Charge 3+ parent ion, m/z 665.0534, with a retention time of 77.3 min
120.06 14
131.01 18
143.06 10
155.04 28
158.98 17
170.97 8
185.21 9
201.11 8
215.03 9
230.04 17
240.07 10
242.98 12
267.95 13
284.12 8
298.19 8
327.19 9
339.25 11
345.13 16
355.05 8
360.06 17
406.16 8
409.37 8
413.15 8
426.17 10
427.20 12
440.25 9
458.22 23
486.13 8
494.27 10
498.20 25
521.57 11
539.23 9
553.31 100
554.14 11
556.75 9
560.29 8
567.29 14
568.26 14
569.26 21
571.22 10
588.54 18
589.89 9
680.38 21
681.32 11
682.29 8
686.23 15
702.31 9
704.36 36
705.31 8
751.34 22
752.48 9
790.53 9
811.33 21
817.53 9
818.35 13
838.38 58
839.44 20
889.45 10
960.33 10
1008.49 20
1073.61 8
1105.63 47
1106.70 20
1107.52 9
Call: SAADIVFLAPGLSAIIDALK(+8) [0.99]
Modifications: a heavy SILAC label on K20 | Formula: C86[13C]6H153N19[15N]2O27 | Monoisotopic mass: 1992.1387 Da | Precursor mass error: -0.2 ppm | Intensity explained: 58% | Backbone bonds with an ion: 14 of 19
Labelled peaks: {"y11 2+": 553.31, "y8": 838.38, "y11": 1105.63, "b7": 704.36, "y1": 155.04, "b5": 458.22, "y7": 751.34, "b12-H2O 2+": 569.26, "y6": 680.38, "y8 iso1": 839.44, "y10": 1008.49, "y11 iso1": 1106.70, "a2": 131.01, "b3": 230.04, "b2": 158.98, "b4": 345.13, "y5": 567.29, "imm(F)": 120.06, "y6 iso1": 681.32, "y3": 339.25, "y7 iso1": 752.48, "b6-H2O": 539.23, "b7 iso1": 705.31, "y5 2+": 284.12, "b8 2+": 409.37}

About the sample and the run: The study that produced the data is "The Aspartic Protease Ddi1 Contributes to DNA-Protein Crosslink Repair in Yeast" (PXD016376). Taxonomy: Saccharomyces cerevisiae. Experimental condition: material: chromatin fraction. Peptides were produced with trypsin as the protease. Instrument: Orbitrap Fusion; fragmentation: HCD. Fragments were measured at unit resolution, so match them within 0.5 m/z.